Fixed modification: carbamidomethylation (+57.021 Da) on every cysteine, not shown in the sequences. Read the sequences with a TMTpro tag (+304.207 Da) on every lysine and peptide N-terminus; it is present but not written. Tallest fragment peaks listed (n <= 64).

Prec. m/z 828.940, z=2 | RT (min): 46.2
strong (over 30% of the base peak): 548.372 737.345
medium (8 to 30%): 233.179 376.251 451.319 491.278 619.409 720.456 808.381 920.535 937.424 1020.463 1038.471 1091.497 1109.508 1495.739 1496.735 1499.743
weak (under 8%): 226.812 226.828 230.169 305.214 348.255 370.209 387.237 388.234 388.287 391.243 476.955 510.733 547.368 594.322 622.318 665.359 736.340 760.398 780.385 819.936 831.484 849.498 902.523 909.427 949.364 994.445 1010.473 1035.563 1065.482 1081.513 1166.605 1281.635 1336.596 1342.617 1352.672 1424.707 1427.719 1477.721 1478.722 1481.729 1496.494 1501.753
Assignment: ADMDAETAPK (99%)
Calculated monoisotopic mass: 1655.8686 Da; Observed mass: 1655.865 Da
Identified fragments: 305.214 -> cleaved tag, 348.255 -> a1, 376.251 -> b1, 451.319 -> y1, 491.278 -> b2, 548.372 -> y2, 594.322 -> a3, 619.409 -> y3, 622.318 -> b3, 720.456 -> y4, 737.345 -> b4, 780.385 -> a5, 808.381 -> b5, 819.936 -> prec-H2O 2+, 831.484 -> y5-H2O, 849.498 -> y5, 902.523 -> y6-H2O, 909.427 -> a6, 920.535 -> y6, 937.424 -> b6, 1010.473 -> a7, 1020.463 -> b7-H2O, 1035.563 -> y7, 1038.471 -> b7, 1081.513 -> a8, 1091.497 -> b8-H2O, 1109.508 -> b8, 1166.605 -> y8, 1281.635 -> y9

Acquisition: Cleavage enzyme: trypsin. Instrument: Orbitrap Fusion Lumos.